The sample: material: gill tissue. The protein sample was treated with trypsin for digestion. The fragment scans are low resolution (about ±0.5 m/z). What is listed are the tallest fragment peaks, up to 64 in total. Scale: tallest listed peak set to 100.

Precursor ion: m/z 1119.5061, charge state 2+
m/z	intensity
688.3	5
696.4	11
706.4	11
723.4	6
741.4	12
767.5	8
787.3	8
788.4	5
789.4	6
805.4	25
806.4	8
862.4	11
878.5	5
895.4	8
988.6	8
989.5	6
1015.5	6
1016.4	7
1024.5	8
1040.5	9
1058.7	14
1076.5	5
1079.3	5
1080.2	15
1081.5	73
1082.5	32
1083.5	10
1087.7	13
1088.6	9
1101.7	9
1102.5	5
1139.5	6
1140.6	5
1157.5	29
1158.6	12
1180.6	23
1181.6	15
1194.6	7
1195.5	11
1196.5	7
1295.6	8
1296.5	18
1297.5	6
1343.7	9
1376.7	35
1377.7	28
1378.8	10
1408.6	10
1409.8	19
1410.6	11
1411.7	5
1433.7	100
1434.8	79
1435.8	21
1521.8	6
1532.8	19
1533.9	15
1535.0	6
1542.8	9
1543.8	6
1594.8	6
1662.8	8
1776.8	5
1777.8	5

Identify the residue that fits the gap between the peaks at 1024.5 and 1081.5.
Here the gap is 57.0, a match for glycine (G) with its residue mass of 57.0.

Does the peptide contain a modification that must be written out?
Yes, it carries oxidation on M2.

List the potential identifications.
DM[+15.9949]GQEEVGPVVGEQASFEWK (confident, 99%)

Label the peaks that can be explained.
696.4 (y5) | 767.5 (y6) | 895.4 (y7) | 1024.5 (y8) | 1081.5 (y9) | 1180.6 (y10) | 1376.7 (y12) | 1433.7 (y13) | 1532.8 (y14) | 988.6 (y18^2+) | 706.4 (b6) | 805.4 (b7) | 862.4 (b8) | 1157.5 (b11) | 1343.7 (b13) | 1542.8 (b15) | 1776.8 (b17) | 878.5 (y7-NH3) | 688.3 (b6-H2O) | 787.3 (b7-H2O) | 1040.5 (b10-H2O) | 1139.5 (b11-H2O) | 806.4 (b7 13C) | 1082.5 (y9 13C) | 1158.6 (b11 13C) | 1181.6 (y10 13C) | 1377.7 (y12 13C) | 1434.8 (y13 13C) | 1533.9 (y14 13C) | 1543.8 (b15 13C) | 1777.8 (b17 13C)

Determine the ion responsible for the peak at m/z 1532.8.
The ion y14 gives the peak at m/z 1532.8; it corresponds to the last 14 residues (VGPVVGEQASFEWK), charge 1+.

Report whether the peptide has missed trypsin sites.
The peptide contains none.